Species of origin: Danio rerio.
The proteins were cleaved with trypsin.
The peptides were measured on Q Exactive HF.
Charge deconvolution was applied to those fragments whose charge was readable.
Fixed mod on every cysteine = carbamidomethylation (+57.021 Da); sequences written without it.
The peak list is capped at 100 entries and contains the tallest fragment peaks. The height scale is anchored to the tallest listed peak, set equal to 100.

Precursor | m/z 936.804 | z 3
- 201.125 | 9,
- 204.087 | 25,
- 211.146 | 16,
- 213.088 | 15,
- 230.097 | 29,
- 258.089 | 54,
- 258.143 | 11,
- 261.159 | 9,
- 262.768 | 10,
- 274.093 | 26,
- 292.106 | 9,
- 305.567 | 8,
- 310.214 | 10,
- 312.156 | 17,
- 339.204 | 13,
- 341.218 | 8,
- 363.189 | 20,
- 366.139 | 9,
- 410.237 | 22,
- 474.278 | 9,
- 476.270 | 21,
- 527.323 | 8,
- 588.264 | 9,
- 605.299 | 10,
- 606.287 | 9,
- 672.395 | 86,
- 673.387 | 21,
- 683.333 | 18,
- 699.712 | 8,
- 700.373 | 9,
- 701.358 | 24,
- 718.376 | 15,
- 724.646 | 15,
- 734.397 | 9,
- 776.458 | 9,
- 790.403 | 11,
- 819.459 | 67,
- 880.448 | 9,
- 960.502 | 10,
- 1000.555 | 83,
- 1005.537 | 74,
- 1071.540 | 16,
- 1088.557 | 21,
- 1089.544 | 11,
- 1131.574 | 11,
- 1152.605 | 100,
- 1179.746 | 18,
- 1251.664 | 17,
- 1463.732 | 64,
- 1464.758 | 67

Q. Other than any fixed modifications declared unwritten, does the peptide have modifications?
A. No.

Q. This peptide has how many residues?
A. Length: 23 residues.

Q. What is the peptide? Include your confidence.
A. {"IFTENLLEQPCPDVFWFPVLSEK": "very strong, 99%"}

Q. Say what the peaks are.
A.
mz,ion
213.088,int(PD)
230.097,int(PC-CO)
258.089,int(PC)
258.143,y2-H2O
261.159,b2
310.214,int(PVL)
312.156,int(PDV)
341.218,int(NLL)
363.189,y3
410.237,y7++
476.270,y4
588.264,b5-NH3
605.299,b5
672.395,y6
700.373,b6-H2O
701.358,b6-NH3
718.376,b6
819.459,y7
960.502,b8
1005.537,y8
1071.540,b9-NH3
1088.557,b9
1152.605,y9
1251.664,y10

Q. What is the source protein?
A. procollagen-lysine 5-dioxygenase (plod2, A4U7F9), residues 569 to 591.